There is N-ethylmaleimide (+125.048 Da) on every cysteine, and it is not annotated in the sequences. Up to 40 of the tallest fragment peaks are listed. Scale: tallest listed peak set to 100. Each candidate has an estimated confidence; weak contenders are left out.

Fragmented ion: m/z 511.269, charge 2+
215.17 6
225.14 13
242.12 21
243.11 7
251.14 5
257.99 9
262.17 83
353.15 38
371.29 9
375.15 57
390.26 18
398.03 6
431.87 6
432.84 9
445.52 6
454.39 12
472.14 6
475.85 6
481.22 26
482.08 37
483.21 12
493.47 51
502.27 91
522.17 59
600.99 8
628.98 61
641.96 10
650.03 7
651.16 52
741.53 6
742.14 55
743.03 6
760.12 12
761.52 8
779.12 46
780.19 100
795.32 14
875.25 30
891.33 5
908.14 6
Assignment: ELQEFISR, probability 99%
Molecular formula: C45H72N12O15
Theoretical neutral mass: 1020.5240 Da
Share of listed intensity explained: 53%
Bond coverage: 5 of 7
Residues the ladder does not order: E1-L2, S7-R8
Annotated peaks: 262.17 y(2) | 375.15 y(3) | 522.17 y(4) | 651.16 y(5) | 779.12 y(6) | 390.26 y(6)++ | 371.29 b(3) | 760.12 b(6) | 225.14 b(2)-H2O | 353.15 b(3)-H2O | 482.08 b(4)-H2O | 215.17 a(2) | 472.14 a(4) | 502.27 precursor-H2O++ | 483.21 b(4)-H2O 13C

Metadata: Protease: trypsin. Fragmentation by CID; spectra measured on Orbitrap Fusion Lumos. Fragments were measured at unit resolution, so match them within 0.5 m/z.